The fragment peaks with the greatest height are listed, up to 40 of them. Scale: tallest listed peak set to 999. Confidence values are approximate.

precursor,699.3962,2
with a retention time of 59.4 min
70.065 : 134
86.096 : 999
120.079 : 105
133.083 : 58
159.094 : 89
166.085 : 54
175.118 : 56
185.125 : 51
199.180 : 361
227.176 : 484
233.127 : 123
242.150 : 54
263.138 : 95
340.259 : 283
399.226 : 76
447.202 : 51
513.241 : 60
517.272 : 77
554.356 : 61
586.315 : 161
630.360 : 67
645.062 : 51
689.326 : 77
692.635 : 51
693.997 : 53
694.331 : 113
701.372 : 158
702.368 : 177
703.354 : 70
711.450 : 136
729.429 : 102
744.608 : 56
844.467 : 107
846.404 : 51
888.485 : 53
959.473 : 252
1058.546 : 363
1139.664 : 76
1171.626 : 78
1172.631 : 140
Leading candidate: ILIVDDVIDNIR, 90%
Theoretical neutral mass: 1396.7926 Da
Backbone bonds with an ion: 8 of 11
Protein match: Response regulator receiver modulated metal dependent phosphohydrolase (MEALZ_2390, G4SVL2)
Taxon: Methylotuvimicrobium alcaliphilum
Precursor neutral mass: 1396.778 Da
Order taken from the database: D9-I11
Assigned peaks:
86.10	Imm-L/I
227.18	b2
1058.55	y9
199.18	a2
340.26	b3
959.47	y8
586.32	y10(2+)
844.47	y7
729.43	y6
1171.63	y10
517.27	y4
630.36	y5
554.36	b5
175.12	y1

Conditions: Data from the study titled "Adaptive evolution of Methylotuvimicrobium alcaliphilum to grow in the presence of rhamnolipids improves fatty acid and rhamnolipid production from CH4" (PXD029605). Species of origin: Methylotuvimicrobium alcaliphilum 20Z. Sample details: material: cells; medium: Pi medium with methane. The peptides result from digestion with trypsin. MS used: 6550 iFunnel Q-TOF LC/MS.